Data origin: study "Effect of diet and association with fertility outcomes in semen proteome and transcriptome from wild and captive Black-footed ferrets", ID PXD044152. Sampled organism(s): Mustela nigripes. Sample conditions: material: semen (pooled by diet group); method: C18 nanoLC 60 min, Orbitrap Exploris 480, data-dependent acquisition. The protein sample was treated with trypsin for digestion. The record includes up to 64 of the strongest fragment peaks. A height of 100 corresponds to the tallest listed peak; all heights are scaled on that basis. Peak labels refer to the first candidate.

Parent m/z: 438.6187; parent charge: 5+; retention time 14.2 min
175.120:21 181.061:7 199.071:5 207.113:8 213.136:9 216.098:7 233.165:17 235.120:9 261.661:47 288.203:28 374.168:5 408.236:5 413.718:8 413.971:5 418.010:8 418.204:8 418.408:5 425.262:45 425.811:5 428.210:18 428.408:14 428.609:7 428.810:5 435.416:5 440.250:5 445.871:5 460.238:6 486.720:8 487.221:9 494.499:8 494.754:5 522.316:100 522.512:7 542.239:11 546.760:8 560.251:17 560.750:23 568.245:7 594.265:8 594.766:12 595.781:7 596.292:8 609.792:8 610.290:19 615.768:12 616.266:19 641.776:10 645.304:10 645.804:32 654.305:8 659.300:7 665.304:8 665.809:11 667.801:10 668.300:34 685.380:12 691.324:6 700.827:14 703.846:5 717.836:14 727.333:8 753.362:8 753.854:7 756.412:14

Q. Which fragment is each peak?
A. 175.120 (y1) | 288.203 (y2) | 425.262 (y3) | 213.136 (y3^2+) | 522.316 (y4) | 261.661 (y4^2+) | 685.380 (y5) | 756.412 (y6) | 216.098 (b2) | 594.265 (b10^2+) | 667.801 (b11^2+) | 408.236 (y3-NH3) | 199.071 (b2-NH3) | 594.766 (b10^2+ isotope)

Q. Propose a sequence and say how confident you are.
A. {"SQHGEHERPEFVAYPHLR": "near certain"}

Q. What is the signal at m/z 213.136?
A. The signal at m/z 213.136 is annotated y3^2+: the last 3 residues (HLR), charge 2+.